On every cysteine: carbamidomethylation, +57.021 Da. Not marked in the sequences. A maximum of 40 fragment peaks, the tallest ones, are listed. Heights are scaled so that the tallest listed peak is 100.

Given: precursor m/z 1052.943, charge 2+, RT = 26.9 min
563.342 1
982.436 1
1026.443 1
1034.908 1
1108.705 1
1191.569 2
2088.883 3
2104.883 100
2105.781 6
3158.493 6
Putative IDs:
* GCQSSFCSPDNSNTQIFR - uncertain
Observed mass: 2103.871 Da
Peak identities:
2104.883  prec
1191.569  y10

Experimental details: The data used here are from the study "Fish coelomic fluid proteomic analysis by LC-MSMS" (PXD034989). Experimental condition: organism: Oncorhynchus mykiss. Peptides were generated by digestion with trypsin. Tandem mass spectra were obtained on timsTOF Pro.